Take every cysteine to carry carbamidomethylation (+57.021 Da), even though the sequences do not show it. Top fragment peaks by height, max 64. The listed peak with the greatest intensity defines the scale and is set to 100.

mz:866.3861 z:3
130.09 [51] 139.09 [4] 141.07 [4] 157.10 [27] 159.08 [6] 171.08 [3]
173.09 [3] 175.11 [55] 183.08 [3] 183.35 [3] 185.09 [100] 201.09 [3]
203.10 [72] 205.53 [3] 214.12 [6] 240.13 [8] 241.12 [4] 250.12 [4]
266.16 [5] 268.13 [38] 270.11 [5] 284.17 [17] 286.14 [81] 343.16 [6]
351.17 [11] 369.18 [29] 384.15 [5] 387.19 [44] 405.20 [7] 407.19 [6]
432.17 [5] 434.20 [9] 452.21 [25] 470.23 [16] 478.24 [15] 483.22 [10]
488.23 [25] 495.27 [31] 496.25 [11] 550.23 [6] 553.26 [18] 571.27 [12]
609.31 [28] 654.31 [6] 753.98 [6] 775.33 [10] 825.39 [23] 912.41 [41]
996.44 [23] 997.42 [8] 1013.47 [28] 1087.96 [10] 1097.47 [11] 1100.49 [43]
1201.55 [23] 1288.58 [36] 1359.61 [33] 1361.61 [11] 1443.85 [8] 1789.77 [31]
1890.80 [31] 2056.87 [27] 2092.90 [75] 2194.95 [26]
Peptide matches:
1. TTTTTTTTNDAEASTSTSSENPNHK (0.99)
Precursor mass error: -0.3 ppm; Share of listed intensity explained: 61%; Backbone bonds with an ion: 12 of 24; Neutral mass: 2596.136 Da; Order not fixed by the main ion series: T5-E12, S19-E20, P22-N23, H24-K25
Peak labels: 185.09 [b2-H2O], 286.14 [b3-H2O], 203.10 [b2], 175.11 [a2], 130.09 [y1-NH3], 387.19 [b4-H2O], 1100.49 [y10], 912.41 [y8], 1288.58 [y12], 1359.61 [y13], 495.27 [y4], 1013.47 [y9], 609.31 [y5], 488.23 [b5-H2O], 825.39 [y7], 1201.55 [y11], 996.44 [y9-NH3], 284.17 [y2], 478.24 [y4-NH3], 1087.96 [y21-H2O++], 405.20 [b4], 159.08 [internal AS], 432.17 [internal TTND], 266.16 [y2-H2O], 141.07 [internal AS-H2O], 201.09 [internal AE], 173.09 [internal AE-CO], 183.08 [internal AE-H2O]

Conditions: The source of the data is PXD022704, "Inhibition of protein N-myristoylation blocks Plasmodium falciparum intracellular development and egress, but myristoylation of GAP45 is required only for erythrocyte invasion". The sample was obtained from Plasmodium falciparum 3D7. Sample details: strain: 3D7; material: schizont-stage parasites (saponin-lysed infected erythrocytes); treatment: vehicle (DMSO); time: 11 hours labelling, 34 to 45 hours post-invasion; medium: RPMI 1640 with Albumax II; extract: YnMyr-labelled proteins, neutravidin enriched. The protease here was trypsin. MS/MS acquired on Q Exactive.